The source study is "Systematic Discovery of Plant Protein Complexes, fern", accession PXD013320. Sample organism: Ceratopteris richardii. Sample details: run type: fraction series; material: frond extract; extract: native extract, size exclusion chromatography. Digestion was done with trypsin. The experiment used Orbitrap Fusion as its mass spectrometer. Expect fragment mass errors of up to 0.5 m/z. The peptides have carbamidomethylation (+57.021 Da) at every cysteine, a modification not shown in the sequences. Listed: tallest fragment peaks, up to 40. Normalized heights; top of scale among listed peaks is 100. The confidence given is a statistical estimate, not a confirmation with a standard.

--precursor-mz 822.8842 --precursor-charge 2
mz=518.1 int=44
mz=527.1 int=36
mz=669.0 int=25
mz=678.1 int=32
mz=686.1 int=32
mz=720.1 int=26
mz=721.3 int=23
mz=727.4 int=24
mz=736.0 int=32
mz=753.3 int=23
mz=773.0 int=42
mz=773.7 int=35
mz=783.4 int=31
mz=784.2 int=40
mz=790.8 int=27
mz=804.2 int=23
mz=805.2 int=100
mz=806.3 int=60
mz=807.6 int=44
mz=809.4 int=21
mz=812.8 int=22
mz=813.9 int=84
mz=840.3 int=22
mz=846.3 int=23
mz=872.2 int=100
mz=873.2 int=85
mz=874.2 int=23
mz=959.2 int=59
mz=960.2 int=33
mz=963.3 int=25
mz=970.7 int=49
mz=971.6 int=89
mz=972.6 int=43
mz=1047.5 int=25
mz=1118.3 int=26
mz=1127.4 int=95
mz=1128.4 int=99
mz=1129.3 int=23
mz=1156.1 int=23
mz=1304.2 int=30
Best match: [+42.0106]-MDDNPASPELMAALK, probability 90%
PTMs: acetylation on the N-terminus
Elemental formula: C69H113N17O25S2
Calculated mass: 1643.7535 Da
Precursor error: +0.2 ppm
Bond coverage: 4 of 14
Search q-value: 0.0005
Stretches of unproven order: D2-N4, P5-A6, P8-K15
Fragment annotation:
518.1	b4+
669.0	b6-NH3+
686.1	b6+
727.4	y14-H2O++
736.0	y14++
773.0	b7+
813.9	prec-H2O++
872.2	y8+
959.2	y9+
960.2	y9+ iso1
1127.4	y11+